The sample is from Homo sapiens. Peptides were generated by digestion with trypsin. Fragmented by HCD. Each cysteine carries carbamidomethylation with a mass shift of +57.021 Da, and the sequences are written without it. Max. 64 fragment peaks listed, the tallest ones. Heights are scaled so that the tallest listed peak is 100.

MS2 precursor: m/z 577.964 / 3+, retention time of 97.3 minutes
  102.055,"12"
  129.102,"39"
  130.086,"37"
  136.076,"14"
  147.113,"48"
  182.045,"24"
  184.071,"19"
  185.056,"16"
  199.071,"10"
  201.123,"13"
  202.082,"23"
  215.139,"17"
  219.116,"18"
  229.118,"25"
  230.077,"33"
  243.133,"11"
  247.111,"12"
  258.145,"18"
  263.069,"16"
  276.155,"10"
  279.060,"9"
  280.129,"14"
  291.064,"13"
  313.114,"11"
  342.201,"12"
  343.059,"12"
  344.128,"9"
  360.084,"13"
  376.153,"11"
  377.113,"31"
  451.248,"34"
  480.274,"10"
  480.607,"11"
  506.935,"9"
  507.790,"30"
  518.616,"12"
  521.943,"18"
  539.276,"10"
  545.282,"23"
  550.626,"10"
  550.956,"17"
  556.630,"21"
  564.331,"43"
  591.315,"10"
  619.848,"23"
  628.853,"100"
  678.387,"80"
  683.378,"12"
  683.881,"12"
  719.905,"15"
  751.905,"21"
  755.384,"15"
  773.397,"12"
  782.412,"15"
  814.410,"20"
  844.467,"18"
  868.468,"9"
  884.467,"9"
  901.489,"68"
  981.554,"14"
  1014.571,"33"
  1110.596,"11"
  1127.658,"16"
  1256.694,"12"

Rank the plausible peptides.
NDM[Oxidation]VELLGPRPFAEK (confidence 99%)

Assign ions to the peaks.
m/z 102.055: Imm-E
m/z 129.102: y1-H2O
m/z 130.086: y1-NH3
m/z 147.113: y1
m/z 201.123: internal-VE-CO
m/z 202.082: a2
m/z 215.139: internal-EL-CO
m/z 219.116: internal-M[Oxidation]V-CO
m/z 229.118: internal-VE
m/z 230.077: b2
m/z 243.133: internal-EL
m/z 247.111: internal-M[Oxidation]V
m/z 258.145: y2-H2O
m/z 263.069: internal-DM[Oxidation]
m/z 276.155: y2
m/z 313.114: b3-CH4SO
m/z 342.201: internal-VEL
m/z 360.084: b3-NH3
m/z 376.153: internal-M[Oxidation]VE
m/z 377.113: b3
m/z 451.248: y8²⁺
m/z 507.790: y9²⁺
m/z 556.630: precursor-CH4SO³⁺
m/z 564.331: y10²⁺
m/z 591.315: y5
m/z 619.848: y11-H2O²⁺
m/z 628.853: y11²⁺
m/z 678.387: y12²⁺
m/z 719.905: y13-CH4SO²⁺
m/z 751.905: y13²⁺
m/z 844.467: y7
m/z 884.467: y8-NH3
m/z 901.489: y8
m/z 1014.571: y9
m/z 1127.658: y10
m/z 1256.694: y11

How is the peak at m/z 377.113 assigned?
m/z 377.113 represents b3, namely the first 3 residues (NDM), charge 1+.

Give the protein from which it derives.
Mitochondrial inner membrane m-AAA protease component AFG3L2 (AFG3L2, Q9Y4W6), residues 739 to 753.